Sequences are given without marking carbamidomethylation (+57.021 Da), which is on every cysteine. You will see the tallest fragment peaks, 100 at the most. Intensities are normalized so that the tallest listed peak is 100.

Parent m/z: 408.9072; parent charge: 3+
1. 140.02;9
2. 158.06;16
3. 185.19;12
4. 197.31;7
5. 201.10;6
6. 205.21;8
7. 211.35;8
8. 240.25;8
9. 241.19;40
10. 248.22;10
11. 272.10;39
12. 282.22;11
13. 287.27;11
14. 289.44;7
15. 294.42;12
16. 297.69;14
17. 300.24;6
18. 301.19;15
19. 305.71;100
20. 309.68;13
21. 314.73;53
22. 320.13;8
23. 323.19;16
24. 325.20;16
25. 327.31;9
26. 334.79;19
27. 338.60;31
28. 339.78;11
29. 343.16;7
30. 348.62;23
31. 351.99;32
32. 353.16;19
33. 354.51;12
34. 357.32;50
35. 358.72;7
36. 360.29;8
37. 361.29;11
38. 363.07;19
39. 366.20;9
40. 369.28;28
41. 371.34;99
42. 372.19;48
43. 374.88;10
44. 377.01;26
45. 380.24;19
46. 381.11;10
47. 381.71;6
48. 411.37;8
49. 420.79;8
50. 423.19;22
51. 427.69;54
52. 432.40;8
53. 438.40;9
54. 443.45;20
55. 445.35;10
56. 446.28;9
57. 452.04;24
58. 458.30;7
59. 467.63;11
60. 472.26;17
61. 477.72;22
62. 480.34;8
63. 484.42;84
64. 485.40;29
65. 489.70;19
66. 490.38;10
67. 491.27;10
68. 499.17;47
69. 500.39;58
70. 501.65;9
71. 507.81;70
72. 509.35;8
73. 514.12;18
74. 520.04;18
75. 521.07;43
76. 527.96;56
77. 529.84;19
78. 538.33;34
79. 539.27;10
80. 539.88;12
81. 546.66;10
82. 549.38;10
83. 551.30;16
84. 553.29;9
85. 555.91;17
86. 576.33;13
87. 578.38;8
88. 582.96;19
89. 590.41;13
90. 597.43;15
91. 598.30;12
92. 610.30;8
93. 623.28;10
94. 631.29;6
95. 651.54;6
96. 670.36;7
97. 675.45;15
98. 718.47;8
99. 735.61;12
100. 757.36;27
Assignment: [+27.9949]-RGEKELLVPR (prob. 30%) / RGEK[+27.9949]ELLVPR (prob. 15%)
Positional isomers that this scan does not fully resolve.
Observed mass: 1223.700 Da
Labelled peaks for the first candidate: 185.19 (b1), 272.10 (y2), 314.73 (b5(2+)), 343.16 (a3), 371.34 (y3 or b3), 427.69 (b7(2+) or y7(2+)), 484.42 (y4), 485.40 (y4 isotope), 499.17 (b4), 521.07 (y9(2+)), 597.43 (y5)

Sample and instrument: Organism(s): Homo sapiens. The sample: material: blood plasma, immunodepleted of 14 abundant proteins. The sample was digested using trypsin. The peptide ions were fragmented by CID; the mass spectrometer was LTQ Orbitrap Elite. Expect fragment mass errors of up to 0.5 m/z.